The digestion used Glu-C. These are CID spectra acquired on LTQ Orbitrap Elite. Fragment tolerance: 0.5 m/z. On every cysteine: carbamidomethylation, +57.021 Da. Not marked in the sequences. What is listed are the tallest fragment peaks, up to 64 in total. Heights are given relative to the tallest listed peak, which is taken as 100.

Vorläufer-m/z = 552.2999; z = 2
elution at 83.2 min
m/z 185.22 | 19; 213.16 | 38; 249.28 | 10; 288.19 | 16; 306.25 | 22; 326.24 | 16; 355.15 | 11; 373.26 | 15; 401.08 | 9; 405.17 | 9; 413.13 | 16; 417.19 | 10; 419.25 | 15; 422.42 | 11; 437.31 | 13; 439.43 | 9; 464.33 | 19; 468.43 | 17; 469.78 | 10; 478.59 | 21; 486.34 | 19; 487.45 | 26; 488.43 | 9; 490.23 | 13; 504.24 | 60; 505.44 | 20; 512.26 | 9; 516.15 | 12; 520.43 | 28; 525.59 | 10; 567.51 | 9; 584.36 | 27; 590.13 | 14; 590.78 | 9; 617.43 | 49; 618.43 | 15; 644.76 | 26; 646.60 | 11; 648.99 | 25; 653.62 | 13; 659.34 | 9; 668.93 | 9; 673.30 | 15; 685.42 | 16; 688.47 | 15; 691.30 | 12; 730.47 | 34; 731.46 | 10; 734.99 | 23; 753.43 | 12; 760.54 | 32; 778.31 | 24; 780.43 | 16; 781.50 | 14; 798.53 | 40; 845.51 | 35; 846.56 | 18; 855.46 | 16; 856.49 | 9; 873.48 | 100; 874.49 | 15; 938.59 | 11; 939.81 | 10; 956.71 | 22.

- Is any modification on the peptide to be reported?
  No.

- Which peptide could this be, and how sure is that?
  1. IVLSGNTIGTE - 99%

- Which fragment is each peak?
  b8+ (798.53); b2+ (213.16); y5+ (520.43); b6+ (584.36); y8+ (778.31); y3+ (306.25); b10+ (956.71); a2+ (185.22); b4+ (413.13); b9+ (855.46); b3+ (326.24); b7+ (685.42); y3-H2O+ (288.19); b8-H2O+ (780.43); y4+ (419.25); y7+ (691.30); b10-H2O+ (938.59); y2+ (249.28); b9+ iso1 (856.49)

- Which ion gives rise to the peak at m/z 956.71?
  The peak at m/z 956.71 is b10+: the first 10 residues (IVLSGNTIGT), charge 1+.

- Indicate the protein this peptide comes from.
  Ran GTPase-activating protein 1 (rna1, P41391), residues 37 to 47.

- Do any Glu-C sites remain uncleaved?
  None present.

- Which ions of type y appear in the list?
  y2, y3, y4, y5, y7 and y8.